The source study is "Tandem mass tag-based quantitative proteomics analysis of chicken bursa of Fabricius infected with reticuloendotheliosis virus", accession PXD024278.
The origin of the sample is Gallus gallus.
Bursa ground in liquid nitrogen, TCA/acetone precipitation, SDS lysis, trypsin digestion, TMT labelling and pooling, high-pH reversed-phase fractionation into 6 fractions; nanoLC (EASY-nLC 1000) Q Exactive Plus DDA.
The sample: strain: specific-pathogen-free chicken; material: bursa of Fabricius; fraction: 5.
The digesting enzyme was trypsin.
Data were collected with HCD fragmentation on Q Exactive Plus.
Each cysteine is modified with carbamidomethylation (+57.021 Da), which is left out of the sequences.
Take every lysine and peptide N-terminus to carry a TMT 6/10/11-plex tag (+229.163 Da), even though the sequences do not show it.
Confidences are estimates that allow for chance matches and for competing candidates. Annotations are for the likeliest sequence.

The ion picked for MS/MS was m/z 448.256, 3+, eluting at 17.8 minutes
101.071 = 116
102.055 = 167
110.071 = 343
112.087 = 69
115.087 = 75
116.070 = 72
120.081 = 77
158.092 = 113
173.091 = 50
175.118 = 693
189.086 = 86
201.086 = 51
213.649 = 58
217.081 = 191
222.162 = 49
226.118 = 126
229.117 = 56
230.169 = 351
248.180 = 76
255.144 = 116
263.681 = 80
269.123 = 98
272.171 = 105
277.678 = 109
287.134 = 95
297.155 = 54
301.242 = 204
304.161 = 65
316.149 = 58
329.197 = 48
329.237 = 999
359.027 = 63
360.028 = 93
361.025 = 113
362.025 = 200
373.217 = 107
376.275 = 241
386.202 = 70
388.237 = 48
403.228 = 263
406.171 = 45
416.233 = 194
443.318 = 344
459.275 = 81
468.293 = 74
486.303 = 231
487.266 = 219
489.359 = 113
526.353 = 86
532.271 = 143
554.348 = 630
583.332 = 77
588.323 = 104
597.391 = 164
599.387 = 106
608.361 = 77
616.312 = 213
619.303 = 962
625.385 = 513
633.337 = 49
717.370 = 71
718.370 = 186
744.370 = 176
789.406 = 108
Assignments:
* 175.118 = y1 +R
* 304.161 = y2 +E
* 403.228 = y3 +V
* 532.271 = y4 +E
* 619.303 = y5 +S
* 718.370 = y6 +V
* 789.406 = y7 +A
* 329.237 = b1 +V
* 554.348 = b3 +PQ
* 625.385 = b4 +A
* 158.092 = y1-NH3
* 287.134 = y2-NH3
* 386.202 = y3-NH3
* 608.361 = b4-NH3
* 301.242 = a1
* 526.353 = a3
* 597.391 = a4
* 189.086 = int. SE-CO
* 217.081 = int. SE
* 226.118 = int. PQ
* 229.117 = int. EV
* 297.155 = int. PQA
* 316.149 = int. VSE
* 101.071 = imm. Q
* 102.055 = imm. E
* 112.087 = imm. R-NH3
* 230.169 = whole tag
Rank 1: VPQAVSEVER, probability 99%
Modifications: only the fixed ones; Calculated mass: 1341.7455 Da; Neutral mass: 1341.746 Da; Residues whose order the peaks leave open: P2-Q3